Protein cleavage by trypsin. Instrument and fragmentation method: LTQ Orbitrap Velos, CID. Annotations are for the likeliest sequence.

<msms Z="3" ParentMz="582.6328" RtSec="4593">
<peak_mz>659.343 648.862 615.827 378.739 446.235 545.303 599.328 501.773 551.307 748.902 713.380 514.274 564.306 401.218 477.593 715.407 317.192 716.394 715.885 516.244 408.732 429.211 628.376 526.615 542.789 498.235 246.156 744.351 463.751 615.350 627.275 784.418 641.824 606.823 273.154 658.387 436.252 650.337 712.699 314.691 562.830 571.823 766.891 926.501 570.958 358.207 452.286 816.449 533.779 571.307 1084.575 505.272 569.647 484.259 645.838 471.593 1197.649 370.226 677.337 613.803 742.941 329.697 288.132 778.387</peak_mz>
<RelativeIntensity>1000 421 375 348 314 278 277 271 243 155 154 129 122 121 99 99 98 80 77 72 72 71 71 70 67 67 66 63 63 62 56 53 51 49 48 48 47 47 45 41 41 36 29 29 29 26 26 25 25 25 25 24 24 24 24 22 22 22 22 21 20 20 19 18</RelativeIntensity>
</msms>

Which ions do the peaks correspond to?
a_3: 288.132
y_5²⁺: 314.691
y_6-NH3²⁺: 370.226
y_6²⁺: 378.739
a_4: 401.218
b_4: 429.211
y_7²⁺: 436.252
y_12³⁺: 477.593
b_5-H2O: 498.235
y_8²⁺: 501.773
b_5: 516.244
y_13³⁺: 526.615
y_9-NH3²⁺: 542.789
y_9²⁺: 551.307
y_10-H2O²⁺: 606.823
y_10²⁺: 615.827
b_6-H2O: 627.275
y_5: 628.376
y_11-H2O²⁺: 650.337
y_11²⁺: 659.343
y_12²⁺: 715.885
b_7: 744.351
y_9-NH3: 1084.575

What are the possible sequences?
  (-17.03)-QGFLSEVMDKPEKVR (almost certain, 99%)